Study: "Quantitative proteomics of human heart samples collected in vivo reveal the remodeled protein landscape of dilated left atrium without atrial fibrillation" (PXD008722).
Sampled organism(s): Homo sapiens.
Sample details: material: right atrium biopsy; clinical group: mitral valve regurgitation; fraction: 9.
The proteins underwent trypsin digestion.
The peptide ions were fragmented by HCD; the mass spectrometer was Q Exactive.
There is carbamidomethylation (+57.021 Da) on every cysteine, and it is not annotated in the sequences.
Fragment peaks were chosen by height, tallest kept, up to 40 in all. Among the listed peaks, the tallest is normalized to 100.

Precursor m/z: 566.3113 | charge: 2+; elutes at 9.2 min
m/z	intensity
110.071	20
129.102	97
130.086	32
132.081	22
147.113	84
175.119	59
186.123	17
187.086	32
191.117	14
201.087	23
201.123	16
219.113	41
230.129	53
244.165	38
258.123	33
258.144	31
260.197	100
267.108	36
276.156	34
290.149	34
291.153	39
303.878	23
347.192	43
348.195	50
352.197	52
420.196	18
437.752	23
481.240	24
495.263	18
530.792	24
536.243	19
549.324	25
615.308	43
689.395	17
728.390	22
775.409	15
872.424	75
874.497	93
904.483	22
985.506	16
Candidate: AWGGKKEN(deam)LK
Conf.: 70%
Measured neutral mass: 1130.608 Da
Ion assignments: 129.102: y1-H2O; 130.086: y1-NH3; 147.113: y1; 230.129: a2; 258.123: b2; 260.197: y2; 437.752: y8²⁺; 530.792: y9²⁺; 872.424: b8; 874.497: y8; 985.506: b9